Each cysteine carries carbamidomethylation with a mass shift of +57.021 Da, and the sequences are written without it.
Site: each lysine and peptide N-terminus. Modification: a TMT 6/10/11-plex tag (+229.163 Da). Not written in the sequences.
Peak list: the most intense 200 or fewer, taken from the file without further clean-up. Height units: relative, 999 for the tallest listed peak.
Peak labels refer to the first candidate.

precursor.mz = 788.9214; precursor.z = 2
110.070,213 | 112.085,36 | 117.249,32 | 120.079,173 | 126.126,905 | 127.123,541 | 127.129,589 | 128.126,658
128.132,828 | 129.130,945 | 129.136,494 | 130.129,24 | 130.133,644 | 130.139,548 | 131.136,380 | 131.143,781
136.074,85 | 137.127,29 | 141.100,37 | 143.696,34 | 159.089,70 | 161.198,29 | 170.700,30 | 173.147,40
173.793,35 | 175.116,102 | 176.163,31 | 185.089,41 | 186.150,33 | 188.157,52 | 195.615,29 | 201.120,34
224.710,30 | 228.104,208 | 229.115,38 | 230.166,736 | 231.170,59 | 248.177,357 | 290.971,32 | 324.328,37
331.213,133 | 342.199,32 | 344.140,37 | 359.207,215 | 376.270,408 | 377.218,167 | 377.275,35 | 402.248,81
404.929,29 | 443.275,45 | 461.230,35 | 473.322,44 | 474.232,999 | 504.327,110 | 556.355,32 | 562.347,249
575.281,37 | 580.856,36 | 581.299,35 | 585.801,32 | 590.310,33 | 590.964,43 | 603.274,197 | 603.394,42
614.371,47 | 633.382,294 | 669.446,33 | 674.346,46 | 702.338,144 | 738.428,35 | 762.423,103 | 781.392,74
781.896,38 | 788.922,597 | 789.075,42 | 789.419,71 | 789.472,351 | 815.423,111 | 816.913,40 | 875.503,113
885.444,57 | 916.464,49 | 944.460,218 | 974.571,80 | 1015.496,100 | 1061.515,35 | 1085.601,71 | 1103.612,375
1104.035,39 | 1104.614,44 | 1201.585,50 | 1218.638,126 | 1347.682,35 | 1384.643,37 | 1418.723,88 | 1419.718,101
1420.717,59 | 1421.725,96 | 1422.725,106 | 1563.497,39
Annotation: 474.232 (b2), 129.130 (tag reporter), 126.126 (tag reporter), 128.132 (tag reporter), 131.143 (tag reporter), 230.166 (tag ion), 128.126 (tag reporter), 130.133 (tag reporter), 788.922 (prec++), 127.129 (tag reporter), 130.139 (tag reporter), 127.123 (tag reporter), 129.136 (tag reporter), 376.270 (y1), 131.136 (tag reporter), 1103.612 (y7), 633.382 (y3), 562.347 (y2), 944.460 (b6), 359.207 (b1), 603.274 (b3), 702.338 (b4), 331.213 (a1), 1218.638 (y8), 875.503 (y5), 815.423 (b5), 762.423 (y4), 1015.496 (b7), 974.571 (y6), 789.419 (prec++ M+1), 1085.601 (y7-H2O), 159.089 (Imm-W), 231.170 (tag ion M+1), 1201.585 (b8), 916.464 (a6), 674.346 (a4), 1104.614 (y7 M+1), 229.115 (internal EV), 344.140 (internal N[Deamidated]EV), 575.281 (a3), 377.275 (y1 M+1), 201.120 (internal EV-CO), 342.199 (internal EVL), 130.129 (tag reporter)
Call: EN[Deamidated]EVLEAWK
Confidence in the match: 99%
Alternatives: n/a
PTMs: deamidation on N2
Theoretical neutral mass: 1575.8550 Da
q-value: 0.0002
From protein: Spectrin beta chain, non-erythrocytic 1 (Sptbn1, Q62261)
Residues the ladder does not order: none

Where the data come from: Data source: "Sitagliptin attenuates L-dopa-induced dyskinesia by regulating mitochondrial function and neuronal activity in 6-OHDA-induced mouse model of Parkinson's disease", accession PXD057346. Material from Mus musculus was analysed. The protease here was trypsin. Which instrument and fragmentation? Orbitrap Exploris 240 and HCD.